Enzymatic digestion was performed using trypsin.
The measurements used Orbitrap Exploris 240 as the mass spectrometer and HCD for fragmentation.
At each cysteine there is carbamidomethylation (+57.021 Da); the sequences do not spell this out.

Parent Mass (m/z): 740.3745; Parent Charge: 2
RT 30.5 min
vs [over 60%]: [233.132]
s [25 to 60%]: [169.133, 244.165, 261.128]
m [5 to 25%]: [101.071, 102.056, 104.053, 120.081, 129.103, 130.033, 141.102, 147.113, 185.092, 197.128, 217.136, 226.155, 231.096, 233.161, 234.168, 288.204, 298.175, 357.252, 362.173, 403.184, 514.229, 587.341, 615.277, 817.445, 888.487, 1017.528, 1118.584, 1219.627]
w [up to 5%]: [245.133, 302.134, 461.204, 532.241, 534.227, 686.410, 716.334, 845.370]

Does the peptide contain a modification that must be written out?
Yes. Mods: oxidation on M1.

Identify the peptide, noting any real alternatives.
#1 M(ox)ITTEAMVTELPK | near certain

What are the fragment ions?
y(1) 147.113, y(2) 244.165, y(3) 357.252, y(5) 587.341, y(6) 686.410, y(7) 817.445, y(8) 888.487, y(9) 1017.528, y(10) 1118.584, y(11) 1219.627, b(2) 261.128, b(3) 362.173, y(1)-H2O 129.103, y(2)-H2O 226.155, b(2)-CH4SO 197.128, b(3)-CH4SO 298.175, a(2) 233.132, int TE 231.096, int TEA 302.134, int TTEA 403.184, int MVTE 461.204, E immonium 102.056, M immonium 104.053

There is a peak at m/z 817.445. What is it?
The identity of the m/z 817.445 peak is y(7): the last 7 residues (MVTELPK), charge 1+.

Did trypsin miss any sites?
Zero.

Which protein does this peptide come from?
Chaperonin GroEL (groL, A0ABD4KMS5, Vibrio anguillarum), residues 514 to 526.

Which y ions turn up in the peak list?
y1, y2, y3, y5, y6, y7, y8, y9, y10 and y11.